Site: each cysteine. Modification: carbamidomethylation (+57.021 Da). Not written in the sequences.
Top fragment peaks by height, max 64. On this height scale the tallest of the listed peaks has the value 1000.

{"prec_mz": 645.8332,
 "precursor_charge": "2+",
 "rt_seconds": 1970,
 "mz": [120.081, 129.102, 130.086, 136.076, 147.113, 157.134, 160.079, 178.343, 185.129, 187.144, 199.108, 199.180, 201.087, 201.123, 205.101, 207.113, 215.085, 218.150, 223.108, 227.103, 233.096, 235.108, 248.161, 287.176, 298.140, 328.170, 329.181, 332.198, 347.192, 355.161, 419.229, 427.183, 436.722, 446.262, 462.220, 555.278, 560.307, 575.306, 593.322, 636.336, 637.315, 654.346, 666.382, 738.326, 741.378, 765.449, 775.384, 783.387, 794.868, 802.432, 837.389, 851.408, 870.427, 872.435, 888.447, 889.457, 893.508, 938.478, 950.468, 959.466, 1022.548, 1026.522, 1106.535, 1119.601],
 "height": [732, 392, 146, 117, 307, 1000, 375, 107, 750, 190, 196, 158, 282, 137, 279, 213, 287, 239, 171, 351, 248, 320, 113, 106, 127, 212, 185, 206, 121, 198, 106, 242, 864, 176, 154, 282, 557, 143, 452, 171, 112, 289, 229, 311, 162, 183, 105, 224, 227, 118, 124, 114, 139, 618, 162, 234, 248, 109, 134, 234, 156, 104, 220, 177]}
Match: AIFSPEAEKVEA, 98%
Mods: none | Precursor error: +1.2 ppm | Explained intensity: 41% | Order taken from the database: A1-I2, E6-A7, K9-A12
Peak annotations: 157.134 (a2), 436.722 (y8^2), 185.129 (b2), 120.081 (imm. F), 872.435 (y8), 654.346 (internal PEAEKV), 201.087 (y2-H2O), 555.278 (internal PEAEK), 427.183 (internal PEAE), 959.466 (y9), 1106.535 (y10), 332.198 (b3), 329.181 (internal AEK), 446.262 (y4), 575.306 (y5), 298.140 (internal PEA), 637.315 (prec-NH3^2), 419.229 (b4), 775.384 (y7)
Probable second peptide in the scan: MTIISDSCHSGGLIDEAK [z=3] - 147.113 (y1), 218.150 (y2), 233.096 (b2), 347.192 (y3), 462.220 (y4), 802.432 (y8), 1026.522 (y10)

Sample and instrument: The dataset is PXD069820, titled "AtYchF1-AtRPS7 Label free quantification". The sample was prepared from Arabidopsis thaliana. Label-free proteomics of Arabidopsis seedlings overexpressing AtYchF1 or AtRPS7 in their respective knockdown mutant backgrounds. Lines expressing interaction-deficient mutant forms are included to assess the functional significance of the YchF1–RPS7 interaction, with Columbia wild type as a control. Recorded for this sample: material: whole seedlings; time: 11 days old. enzyme=trypsin. MS2 spectra: HCD, acquired on Orbitrap Fusion Lumos.